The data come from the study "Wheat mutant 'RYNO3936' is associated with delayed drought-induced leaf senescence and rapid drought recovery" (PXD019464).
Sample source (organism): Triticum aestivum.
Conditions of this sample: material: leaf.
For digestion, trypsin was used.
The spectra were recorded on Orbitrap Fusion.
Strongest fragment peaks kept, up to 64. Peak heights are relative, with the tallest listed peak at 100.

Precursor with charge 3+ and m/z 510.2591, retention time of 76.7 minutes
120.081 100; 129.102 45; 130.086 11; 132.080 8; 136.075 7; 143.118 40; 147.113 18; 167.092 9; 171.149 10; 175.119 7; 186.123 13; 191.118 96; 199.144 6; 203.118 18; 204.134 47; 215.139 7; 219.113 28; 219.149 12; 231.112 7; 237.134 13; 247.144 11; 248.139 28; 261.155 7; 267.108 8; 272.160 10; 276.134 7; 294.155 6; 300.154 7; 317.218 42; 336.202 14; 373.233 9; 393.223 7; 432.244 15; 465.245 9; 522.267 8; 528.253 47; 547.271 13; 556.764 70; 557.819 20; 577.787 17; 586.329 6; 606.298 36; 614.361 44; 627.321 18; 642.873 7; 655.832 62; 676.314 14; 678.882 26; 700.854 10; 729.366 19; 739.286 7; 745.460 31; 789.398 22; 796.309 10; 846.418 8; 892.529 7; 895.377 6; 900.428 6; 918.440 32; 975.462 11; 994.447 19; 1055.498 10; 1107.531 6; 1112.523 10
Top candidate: AFVVH(+57.02)ELEDDLGK [about even, 50%] or (+57.02)-AFVVHELEDDLGK [less likely, 15%] or none of these [less likely, 35%]
The site of the modification is ambiguous.
Fragment matches, assuming the first: imm F at 120.081; y1-H2O at 129.102; y1-NH3 at 130.086; y1 at 147.113; internal-VV-CO at 171.149; y2-H2O at 186.123; a2 at 191.118; internal-VV at 199.144; y2 at 204.134; b2 at 219.113; internal-FV-CO at 219.149; internal-FV at 247.144; internal-VH(+57.02) at 294.155; y3 at 317.218; internal-VVH(+57.02) at 393.223; y4 at 432.244; internal-VVH(+57.02)E at 522.267; y5 at 547.271; y9 2+ at 556.764; y10 2+ at 606.298; y11 2+ at 655.832; y6 at 676.314; y12 2+ at 729.366; y7 at 789.398; y8-H2O at 900.428; y8 at 918.440; y9 at 1112.523